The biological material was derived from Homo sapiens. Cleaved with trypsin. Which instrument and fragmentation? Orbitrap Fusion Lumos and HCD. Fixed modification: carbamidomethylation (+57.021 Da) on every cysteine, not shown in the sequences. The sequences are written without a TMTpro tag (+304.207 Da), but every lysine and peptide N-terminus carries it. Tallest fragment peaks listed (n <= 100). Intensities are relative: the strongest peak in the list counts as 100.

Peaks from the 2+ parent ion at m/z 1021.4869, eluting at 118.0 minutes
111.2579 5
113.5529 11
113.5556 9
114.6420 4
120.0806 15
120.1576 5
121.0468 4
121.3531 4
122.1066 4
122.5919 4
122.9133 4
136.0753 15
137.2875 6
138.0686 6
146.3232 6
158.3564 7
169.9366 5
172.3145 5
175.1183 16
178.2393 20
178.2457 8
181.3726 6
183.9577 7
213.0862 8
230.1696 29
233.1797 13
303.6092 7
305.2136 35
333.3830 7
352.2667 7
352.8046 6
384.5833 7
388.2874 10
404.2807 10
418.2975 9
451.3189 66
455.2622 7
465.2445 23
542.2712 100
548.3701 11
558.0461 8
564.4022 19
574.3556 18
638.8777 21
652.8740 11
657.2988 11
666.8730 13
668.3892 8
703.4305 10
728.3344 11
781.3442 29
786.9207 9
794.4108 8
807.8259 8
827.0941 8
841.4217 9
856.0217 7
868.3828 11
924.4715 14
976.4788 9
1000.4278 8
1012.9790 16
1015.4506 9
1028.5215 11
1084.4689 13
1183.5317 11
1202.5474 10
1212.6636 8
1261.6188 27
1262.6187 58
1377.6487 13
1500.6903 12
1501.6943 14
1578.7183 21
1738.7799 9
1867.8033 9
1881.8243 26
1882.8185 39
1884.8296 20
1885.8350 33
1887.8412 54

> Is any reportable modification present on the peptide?
The answer is no.

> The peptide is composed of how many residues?
It contains 15 residues.

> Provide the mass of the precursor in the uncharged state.
A neutral mass of 2040.959 Da follows from (m/z − 1.00728) × 2.

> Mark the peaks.
y4 = 542.27; intact tag = 305.21; b4 = 781.34; y11 = 1261.62; b1 = 465.24; y1 = 175.12; precursor-NH3++ = 1012.98; F immonium = 120.08; Y immonium = 136.08; b11 isotope = 1501.69; b7-H2O = 1084.47; b11 = 1500.69; y5 = 657.30; b5 = 868.38; y6 = 728.33; b8-H2O = 1183.53; y7 = 841.42; b6 = 1015.45

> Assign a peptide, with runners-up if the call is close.
CSNDSFSVIADYFGR (high, 99%)

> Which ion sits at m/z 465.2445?
That's b1 at m/z 465.2445, in other words the first residue (C), charge 1+.

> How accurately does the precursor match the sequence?
Theoretical m/z 1021.4841; mass error +2.8 ppm.

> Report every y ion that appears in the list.
y1, y4, y5, y6, y7 and y11.